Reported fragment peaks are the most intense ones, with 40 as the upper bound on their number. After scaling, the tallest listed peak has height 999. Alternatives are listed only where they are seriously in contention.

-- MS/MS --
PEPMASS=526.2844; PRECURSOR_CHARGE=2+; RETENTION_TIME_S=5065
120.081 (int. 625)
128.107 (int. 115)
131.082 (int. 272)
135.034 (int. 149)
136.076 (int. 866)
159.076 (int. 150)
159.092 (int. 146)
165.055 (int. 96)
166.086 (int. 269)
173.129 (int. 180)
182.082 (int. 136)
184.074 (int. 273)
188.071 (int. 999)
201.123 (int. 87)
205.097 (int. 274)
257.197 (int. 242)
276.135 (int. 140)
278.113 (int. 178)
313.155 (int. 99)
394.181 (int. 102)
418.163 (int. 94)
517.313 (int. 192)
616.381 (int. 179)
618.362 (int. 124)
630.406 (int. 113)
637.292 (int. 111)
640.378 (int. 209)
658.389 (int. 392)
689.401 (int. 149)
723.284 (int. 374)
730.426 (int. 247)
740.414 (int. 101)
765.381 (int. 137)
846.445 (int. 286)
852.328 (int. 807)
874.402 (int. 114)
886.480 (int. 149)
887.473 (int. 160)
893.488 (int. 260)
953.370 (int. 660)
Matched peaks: 205.097 y1 | 276.135 y2 | 517.313 y4 | 616.381 y5 | 730.426 y6 | 893.488 y7 | 159.076 b2 | 131.082 a2 | 136.076 immonium Y | 159.092 immonium W
Rank 1: SAYNVKLAW
Reliability: very strong, 99%
Modifications: none | Molecular formula: C50H74N12O13 | Calculated monoisotopic mass: 1050.5498 Da | Intensity explained: 27% | Bond coverage: 6 of 8 | From protein: Cerebral cavernous malformations 2 protein (CCM2, Q9BSQ5) | Protein positions: 116-124 | Precursor neutral mass: 1050.554 Da | Residues whose order the peaks leave open: S1-A2, K6-L7

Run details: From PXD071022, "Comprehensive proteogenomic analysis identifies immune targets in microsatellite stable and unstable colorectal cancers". Sample: Homo sapiens. Sample details: material: primary tumor tissue (colon); clinical group: colorectal adenocarcinoma; extract: HLA class I peptides (W6/32 immunoprecipitation). No protease digestion was performed before the peptides were measured. Which instrument? Orbitrap Ascend.